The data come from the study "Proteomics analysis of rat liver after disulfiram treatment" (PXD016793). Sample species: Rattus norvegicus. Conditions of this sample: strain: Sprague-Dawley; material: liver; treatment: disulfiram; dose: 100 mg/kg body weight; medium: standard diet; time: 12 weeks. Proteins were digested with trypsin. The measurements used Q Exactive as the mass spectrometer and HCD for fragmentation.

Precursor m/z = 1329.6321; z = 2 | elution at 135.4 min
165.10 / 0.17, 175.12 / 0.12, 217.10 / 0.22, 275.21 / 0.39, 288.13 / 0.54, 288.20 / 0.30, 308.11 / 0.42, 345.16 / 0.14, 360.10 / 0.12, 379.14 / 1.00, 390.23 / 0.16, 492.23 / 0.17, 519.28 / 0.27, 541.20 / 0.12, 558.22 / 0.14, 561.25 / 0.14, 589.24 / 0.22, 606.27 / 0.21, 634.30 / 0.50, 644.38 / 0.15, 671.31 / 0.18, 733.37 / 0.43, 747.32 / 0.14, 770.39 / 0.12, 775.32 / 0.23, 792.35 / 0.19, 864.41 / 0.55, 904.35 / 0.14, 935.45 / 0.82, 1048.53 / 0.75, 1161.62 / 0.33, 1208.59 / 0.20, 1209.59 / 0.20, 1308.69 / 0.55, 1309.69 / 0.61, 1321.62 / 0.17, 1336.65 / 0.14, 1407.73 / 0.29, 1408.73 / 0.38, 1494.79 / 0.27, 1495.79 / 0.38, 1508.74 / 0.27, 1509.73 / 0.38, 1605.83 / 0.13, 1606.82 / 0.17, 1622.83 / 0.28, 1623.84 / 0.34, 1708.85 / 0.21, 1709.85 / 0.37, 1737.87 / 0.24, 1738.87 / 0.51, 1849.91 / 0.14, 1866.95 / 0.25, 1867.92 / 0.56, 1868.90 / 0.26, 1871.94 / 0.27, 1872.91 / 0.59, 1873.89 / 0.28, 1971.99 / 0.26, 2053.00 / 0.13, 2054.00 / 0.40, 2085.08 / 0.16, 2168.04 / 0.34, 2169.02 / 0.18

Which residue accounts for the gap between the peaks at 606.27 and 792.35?
Gap of 186.08 observed, consistent with residue mass 186.08 for tryptophan (W).

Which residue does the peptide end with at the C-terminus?
That is lysine (K).

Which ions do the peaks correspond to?
379.14 b3; 935.45 y8; 1048.53 y9; 1309.69 y11 13C; 1308.69 y11; 864.41 y7; 634.30 y5; 733.37 y6; 308.11 b2; 275.21 y2; 1495.79 y13 13C; 1623.84 y14 13C; 1161.62 y10; 1622.83 y14; 1494.79 y13; 519.28 y4; 1737.87 y15; 775.32 b6-NH3; 589.24 b5-NH3; 606.27 b5; 792.35 b6; 492.23 b4; 1606.82 y14-NH3 13C; 390.23 y3; 345.16 internal-C(cam)AL; 2053.00 y17; 1605.83 y14-NH3; 360.10 internal-DED

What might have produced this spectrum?
FC(cam)ALNWEDQSVFILAMVDEDKK
How sure: 0.99

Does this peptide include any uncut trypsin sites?
Yes, 1; the enzyme did not cut after K21.